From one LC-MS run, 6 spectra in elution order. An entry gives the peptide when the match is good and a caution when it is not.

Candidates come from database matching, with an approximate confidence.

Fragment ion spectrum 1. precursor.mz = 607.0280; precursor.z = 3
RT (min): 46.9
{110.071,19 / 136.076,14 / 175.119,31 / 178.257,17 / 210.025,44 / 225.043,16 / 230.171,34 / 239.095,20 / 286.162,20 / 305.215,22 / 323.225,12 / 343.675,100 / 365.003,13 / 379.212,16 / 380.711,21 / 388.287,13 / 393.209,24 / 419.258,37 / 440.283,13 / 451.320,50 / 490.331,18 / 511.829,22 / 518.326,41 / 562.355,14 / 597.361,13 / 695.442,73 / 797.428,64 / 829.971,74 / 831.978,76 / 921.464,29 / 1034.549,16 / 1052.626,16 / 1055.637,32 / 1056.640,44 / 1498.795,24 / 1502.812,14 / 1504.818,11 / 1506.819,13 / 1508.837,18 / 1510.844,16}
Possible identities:
#1 [+304.2071]-GK[+304.2071]LDGNQD[-18.0106]LIR	35%
Ions assigned:
175.119  y1
305.215  whole tag
511.829  b4(2+)
597.361  b6(2+)
797.428  y7

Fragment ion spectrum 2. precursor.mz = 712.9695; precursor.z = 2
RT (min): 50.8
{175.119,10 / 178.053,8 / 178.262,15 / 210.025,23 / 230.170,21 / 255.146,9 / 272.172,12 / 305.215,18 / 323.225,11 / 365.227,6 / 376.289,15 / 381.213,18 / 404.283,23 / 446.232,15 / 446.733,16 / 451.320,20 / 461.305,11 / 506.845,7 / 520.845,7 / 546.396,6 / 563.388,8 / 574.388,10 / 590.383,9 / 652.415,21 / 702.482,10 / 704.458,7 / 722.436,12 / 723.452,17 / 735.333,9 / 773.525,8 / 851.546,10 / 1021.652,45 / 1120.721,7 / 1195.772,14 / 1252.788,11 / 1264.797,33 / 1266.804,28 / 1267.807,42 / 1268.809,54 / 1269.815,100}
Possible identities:
#1 VGLK[+304.2071]APGIIPR	85%
Modifications: a TMTpro tag on K4; Theoretical neutral mass: 1423.9200 Da; Bond coverage: 5 of 10; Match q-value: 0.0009; From protein: ATP synthase F(1) complex subunit alpha, mitochondrial (Atp5f1a, Q03265)
Ions assigned:
175.119  y1
255.146  y2-NH3
272.172  y2
305.215  whole tag
520.845  b8(2+)
652.415  y6
702.482  b4
704.458  precursor-NH3(2+)
723.452  y7
773.525  b5

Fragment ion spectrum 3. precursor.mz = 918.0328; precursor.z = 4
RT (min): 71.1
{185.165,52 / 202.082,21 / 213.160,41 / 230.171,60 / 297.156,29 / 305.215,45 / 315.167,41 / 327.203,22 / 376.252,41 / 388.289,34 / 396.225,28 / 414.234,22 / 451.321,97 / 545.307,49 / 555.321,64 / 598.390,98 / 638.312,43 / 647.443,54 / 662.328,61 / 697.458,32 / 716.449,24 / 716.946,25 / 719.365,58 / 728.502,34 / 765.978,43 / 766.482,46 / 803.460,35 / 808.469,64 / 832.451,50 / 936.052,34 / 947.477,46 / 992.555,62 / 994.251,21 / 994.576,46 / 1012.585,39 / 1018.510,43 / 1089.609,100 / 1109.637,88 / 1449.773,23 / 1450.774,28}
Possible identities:
#1 LVNSLYPEGSK[+304.2071]PVK[+304.2071]VPENPPSMVFK[+304.2071]	90%
Modifications: a TMTpro tag on K11, a TMTpro tag on K14 and a TMTpro tag on K25; Theoretical neutral mass: 3668.0833 Da; Bond coverage: 9 of 24; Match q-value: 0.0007; From protein: Transgelin (Tagln, P37804)
Ions assigned:
185.165  a2
213.160  b2
297.156  internal-NSL-H2O
305.215  whole tag
315.167  internal-NSL
327.203  b3
396.225  b4-H2O
414.234  b4
451.321  y1
555.321  y7(2+)
598.390  y2
697.458  y3
728.502  internal-PVK[+304.2071]V
803.460  internal-PEGSK[+304.2071]
994.576  y6-H2O
1012.585  y6
1109.637  y7
1449.773  y10
1450.774  y10 M+1

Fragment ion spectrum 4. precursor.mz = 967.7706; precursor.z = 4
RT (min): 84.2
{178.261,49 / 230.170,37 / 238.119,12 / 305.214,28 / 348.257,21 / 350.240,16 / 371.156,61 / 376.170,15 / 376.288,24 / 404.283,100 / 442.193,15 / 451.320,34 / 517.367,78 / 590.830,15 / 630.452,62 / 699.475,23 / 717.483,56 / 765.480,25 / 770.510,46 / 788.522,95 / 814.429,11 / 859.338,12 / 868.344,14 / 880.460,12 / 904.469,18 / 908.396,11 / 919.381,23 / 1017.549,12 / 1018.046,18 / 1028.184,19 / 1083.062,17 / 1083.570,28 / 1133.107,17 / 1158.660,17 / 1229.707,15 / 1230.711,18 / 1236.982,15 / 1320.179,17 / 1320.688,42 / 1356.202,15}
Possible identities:
#1 [+304.2071]-VIISAPSADAPMFVMGVNHEK[+304.2071]YDNSLK[+304.2071], carrying a sodium ion in place of a proton (+21.982 Da) at an undetermined site	40%
Ions assigned:
305.214  whole tag
371.156  internal-PSAD
376.170  internal-PMF
376.288  a1
404.283  b1
442.193  internal-PSADA
451.320  y1
517.367  b2
630.452  b3
699.475  b4-H2O
717.483  b4
765.480  y4
770.510  b5-H2O
788.522  b5
880.460  y17(3+)
1017.549  y12(2+)
1018.046  y12(2+) M+1
1083.062  y13(2+)
1083.570  y13(2+) M+1
1158.660  b9
1229.707  b10
1230.711  b10 M+1
1320.179  y17(2+)
1320.688  y17(2+) M+1

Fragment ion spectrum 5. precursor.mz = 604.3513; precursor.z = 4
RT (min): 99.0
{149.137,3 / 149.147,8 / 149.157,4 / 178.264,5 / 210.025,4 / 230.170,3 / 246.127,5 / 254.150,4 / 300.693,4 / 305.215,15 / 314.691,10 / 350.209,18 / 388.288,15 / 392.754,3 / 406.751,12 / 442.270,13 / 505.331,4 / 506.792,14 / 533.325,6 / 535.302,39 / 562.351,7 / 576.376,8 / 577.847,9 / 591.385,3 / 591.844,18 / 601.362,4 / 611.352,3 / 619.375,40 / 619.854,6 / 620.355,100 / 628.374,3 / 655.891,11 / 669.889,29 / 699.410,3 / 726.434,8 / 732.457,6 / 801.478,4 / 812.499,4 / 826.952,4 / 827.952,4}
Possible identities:
#1 [+304.2071]-VSHALAEGLGVIAC[+57.0215]IGE[-18.0106]K[+304.2071]	90%
Modifications: a TMTpro tag on the N-terminus, carbamidomethylation on C14, dehydration on E17 and a TMTpro tag on K18; Theoretical neutral mass: 2413.3648 Da; Bond coverage: 13 of 17; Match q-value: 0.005; From protein: Triosephosphate isomerase (Tpi1, P17751)
Ions assigned:
305.215  whole tag
314.691  b3(2+)
350.209  b4(2+)
406.751  b5(2+)
442.270  b6(2+)
506.792  b7(2+)
535.302  b8(2+)
562.351  y2
591.844  b9(2+)
601.362  y3-H2O
611.352  b10-H2O(2+)
619.375  y3
620.355  b10(2+)
628.374  b3
669.889  b11(2+)
699.410  b4
726.434  b12(2+)
732.457  y4
812.499  b5

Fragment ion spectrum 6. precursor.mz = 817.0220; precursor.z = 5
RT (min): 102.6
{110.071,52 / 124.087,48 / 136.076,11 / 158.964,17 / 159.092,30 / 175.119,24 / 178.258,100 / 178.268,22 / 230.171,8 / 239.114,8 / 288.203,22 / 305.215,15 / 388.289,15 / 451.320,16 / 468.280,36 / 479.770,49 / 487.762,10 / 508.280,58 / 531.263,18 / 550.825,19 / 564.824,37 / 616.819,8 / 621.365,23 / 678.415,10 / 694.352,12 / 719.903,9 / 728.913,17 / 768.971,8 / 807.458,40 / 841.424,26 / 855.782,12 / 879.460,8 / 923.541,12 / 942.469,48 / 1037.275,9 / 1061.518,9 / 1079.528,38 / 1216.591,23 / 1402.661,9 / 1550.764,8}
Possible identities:
#1 [+304.2071]-YPIEHGVVTNWDDM[+15.9949]EK[+304.2071]IWYHTFYNELR picked at isotope +1	45%
#2 [+304.2071]-YPIEHGVVTNWDDMEK[+304.2071]IW[+15.9949]YHTFYNELR picked at isotope +1	15%
#3 [+304.2071]-YPIEHGVVTNW[+15.9949]DDMEK[+304.2071]IWYHTFYNELR picked at isotope +1	15%
#4 [+304.2071]-YPIEH[+15.9949]GVVTNWDDMEK[+304.2071]IWYHTFYNELR picked at isotope +1	5%
Localization is not certain.
From protein: Beta-actin-like protein 2 (Actbl2, Q8BFZ3)
Ions assigned, assuming the first:
110.071  immonium H
136.076  immonium Y
159.092  immonium W
175.119  y1
288.203  y2
305.215  whole tag
468.280  b1
531.263  y8-H2O(2+)
678.415  b3
694.352  y5
807.458  b4
841.424  y6
942.469  y7
1061.518  y8-H2O
1079.528  y8

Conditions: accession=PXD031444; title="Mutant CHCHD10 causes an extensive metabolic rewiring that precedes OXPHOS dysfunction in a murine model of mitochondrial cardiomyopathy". Derived from Mus musculus. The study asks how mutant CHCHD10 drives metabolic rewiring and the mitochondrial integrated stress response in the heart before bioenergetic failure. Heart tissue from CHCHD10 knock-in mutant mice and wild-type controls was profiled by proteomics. Sample conditions: material: heart. The digestion used trypsin. Acquisition: HCD on Orbitrap Fusion Lumos.